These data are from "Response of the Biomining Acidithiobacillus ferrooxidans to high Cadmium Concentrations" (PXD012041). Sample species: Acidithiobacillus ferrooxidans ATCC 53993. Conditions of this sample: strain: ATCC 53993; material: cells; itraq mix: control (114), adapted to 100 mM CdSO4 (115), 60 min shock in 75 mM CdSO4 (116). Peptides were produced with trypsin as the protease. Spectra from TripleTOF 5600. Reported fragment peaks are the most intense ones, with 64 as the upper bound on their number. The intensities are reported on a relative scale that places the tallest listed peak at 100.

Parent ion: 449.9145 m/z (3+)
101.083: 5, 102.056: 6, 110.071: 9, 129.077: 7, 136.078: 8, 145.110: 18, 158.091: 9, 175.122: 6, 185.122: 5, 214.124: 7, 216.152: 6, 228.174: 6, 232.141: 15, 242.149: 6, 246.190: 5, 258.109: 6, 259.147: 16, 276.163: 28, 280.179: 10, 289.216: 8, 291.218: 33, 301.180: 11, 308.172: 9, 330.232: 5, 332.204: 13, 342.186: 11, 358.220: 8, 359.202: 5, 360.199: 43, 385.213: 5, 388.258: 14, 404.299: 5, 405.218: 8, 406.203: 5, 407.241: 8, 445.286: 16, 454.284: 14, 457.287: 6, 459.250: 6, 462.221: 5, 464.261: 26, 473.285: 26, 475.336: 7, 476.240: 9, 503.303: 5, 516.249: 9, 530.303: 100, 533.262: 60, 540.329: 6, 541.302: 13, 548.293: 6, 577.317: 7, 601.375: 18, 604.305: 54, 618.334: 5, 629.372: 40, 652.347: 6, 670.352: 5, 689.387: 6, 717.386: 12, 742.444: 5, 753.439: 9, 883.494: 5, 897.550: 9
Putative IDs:
#1 [iTRAQ4plex]-YVGLTESYK[iTRAQ4plex] (prob. 99%)
Elemental formula: C57[13C]6H98N12[15N]2O18; Error: -8.1 ppm; Protein: CTP synthase (pyrG, B5EPM5); Precursor neutral mass: 1346.722 Da; Order not shown by the fragments: L4-T5
Fragment assignments: y1 at 291.218 | y2 at 454.284 | y3 at 541.302 | y4 at 670.352 | b1 at 308.172 | b2 at 407.241 | b3 at 464.261 | y4-H2O at 652.347 | a1 at 280.179 | immonium E at 102.056 | immonium Y at 136.078 | tag ion at 145.110